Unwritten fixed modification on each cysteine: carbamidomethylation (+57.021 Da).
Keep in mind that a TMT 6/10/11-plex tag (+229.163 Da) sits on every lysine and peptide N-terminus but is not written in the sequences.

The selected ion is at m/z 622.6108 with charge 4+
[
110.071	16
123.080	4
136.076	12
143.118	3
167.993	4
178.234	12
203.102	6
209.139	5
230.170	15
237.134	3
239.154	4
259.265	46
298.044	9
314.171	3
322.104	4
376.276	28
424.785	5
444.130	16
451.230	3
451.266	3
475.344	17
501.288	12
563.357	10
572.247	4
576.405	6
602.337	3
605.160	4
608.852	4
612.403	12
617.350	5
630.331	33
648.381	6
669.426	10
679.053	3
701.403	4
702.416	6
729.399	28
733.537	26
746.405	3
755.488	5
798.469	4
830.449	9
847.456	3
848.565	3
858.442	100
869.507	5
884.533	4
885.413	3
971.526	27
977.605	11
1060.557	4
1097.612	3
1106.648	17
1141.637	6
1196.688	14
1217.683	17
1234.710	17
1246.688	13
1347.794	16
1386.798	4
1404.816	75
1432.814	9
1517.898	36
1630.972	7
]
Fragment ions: intact tag = 230.170, y1 = 376.276, b3 = 501.288, a4 = 602.337, y6-NH3^2 = 608.852, b4 = 630.331, y14^3 = 701.403, y8^2 = 702.416, b5 = 729.399, y2 = 733.537, a6 = 830.449, b6 = 858.442, b7 = 971.526, b9 = 1141.637, y8-NH3 = 1386.798
Putative peptide: VGDEVEIIGLQEENKK
ID confidence: 99%
Lower-ranked matches: none close
Mods: only the fixed ones | Elemental formula: C101[13C]12H190N23[15N]3O35 | Calculated monoisotopic mass: 2486.4201 Da | Precursor error: -2.4 ppm | Share of listed intensity explained: 38% | Bond coverage: 10 of 15 | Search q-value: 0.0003 | Organism: Bacillus subtilis | Measured neutral mass: 2486.414 Da

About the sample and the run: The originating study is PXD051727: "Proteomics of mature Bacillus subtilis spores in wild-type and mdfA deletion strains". Sample origin: Bacillus subtilis PY79. The peptides result from digestion with trypsin. The mass spectrometer was Orbitrap Fusion.